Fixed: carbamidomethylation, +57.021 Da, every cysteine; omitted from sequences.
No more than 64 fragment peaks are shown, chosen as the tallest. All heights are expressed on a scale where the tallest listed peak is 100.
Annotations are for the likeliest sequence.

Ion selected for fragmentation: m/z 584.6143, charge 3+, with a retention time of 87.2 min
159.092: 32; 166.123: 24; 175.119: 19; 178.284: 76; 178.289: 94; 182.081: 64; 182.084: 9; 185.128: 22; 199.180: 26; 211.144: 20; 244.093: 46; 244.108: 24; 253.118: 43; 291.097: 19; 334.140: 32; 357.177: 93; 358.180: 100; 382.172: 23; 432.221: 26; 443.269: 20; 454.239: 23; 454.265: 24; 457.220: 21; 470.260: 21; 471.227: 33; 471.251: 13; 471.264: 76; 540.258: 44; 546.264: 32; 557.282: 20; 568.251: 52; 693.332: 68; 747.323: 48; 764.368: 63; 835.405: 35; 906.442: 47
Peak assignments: 175.119 is y1 | 432.221 is y4 | 546.264 is y5 | 693.332 is y6 | 747.323 is b6 | 764.368 is y7 | 835.405 is y8 | 906.442 is y9
Proposed peptides:
1) EM(ox)LEDLVAAAFNDAAR | secure
Mods: oxidation on M2
Molecular formula: C74H118N20O27S
Precursor mass error: +0.8 ppm
Share of listed intensity explained: 24%
Backbone bonds with an ion: 8 of 15
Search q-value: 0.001
Taxon: Escherichia coli
Neutral mass: 1750.821 Da
Stretches of unproven order: E1-L6, D13-A15

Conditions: Derived from Escherichia coli. The study develops and validates false-discovery-rate estimation for protein-protein interactions identified by crosslinking mass spectrometry in E. coli. In this dataset, complexes affinity-purified from E. coli K12 strains with endogenously SPA-tagged RpoB, NusG or YacL were crosslinked with the photoactivatable crosslinker sulfo-SDA. Crosslinked peptides were separated by size exclusion and acquired per fraction in duplicate injections to map the binding site of YacL on RNA polymerase. Recorded for this sample: run type: fraction series; strain: K12; material: affinity pull-down eluate from cell lysate; genotype: SPA-tagged yacL; treatment: anti-FLAG pull-down, bait YacL; extract: sulfo-SDA crosslinked tryptic peptides, peptide size exclusion fraction; fraction: SEC fraction 09. Proteolysis was carried out with trypsin. Spectra were acquired on Orbitrap Fusion Lumos.